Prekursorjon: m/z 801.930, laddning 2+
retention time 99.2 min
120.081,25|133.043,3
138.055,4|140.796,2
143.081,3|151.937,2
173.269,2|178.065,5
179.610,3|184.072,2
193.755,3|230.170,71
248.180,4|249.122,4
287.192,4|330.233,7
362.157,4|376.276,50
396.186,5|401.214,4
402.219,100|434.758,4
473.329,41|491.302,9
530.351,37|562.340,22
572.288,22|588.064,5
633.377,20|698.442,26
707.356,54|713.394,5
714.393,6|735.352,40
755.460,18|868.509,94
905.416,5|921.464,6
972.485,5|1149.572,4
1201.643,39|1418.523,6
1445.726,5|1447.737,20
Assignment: [+229.1629]-GDP[+15.9949]GYP[+15.9949]GPAGPK[+229.1629] (confidence 75%) / none of these (confidence 25%)
Observed mass: 1601.845 Da
Assigned peaks: b(2) at 402.219, y(7) at 868.509, intact tag at 230.170, a(5) at 707.356, y(1) at 376.276, y(2) at 473.329, b(5) at 735.352, y(10) at 1201.643, y(3) at 530.351, y(5) at 698.442, b(4) at 572.288, y(6) at 755.460, int P[+15.9949]GPAG at 396.186, b(7) at 905.416, b(1) at 287.192, y(7)²⁺ at 434.758

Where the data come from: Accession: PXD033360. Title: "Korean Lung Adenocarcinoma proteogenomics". Species sampled: Homo sapiens. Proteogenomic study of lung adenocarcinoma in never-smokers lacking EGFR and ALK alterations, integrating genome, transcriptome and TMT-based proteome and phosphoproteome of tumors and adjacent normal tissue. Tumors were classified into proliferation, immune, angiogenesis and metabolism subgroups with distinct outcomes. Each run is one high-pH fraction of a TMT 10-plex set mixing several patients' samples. Experimental condition: material: lung tissue; clinical group: never-smoker lung adenocarcinoma without EGFR or ALK alteration; extract: tryptic peptides, high-pH reversed-phase fraction, global proteome; fraction: 8. The protein sample was treated with trypsin for digestion. Data were collected with HCD fragmentation on Q Exactive.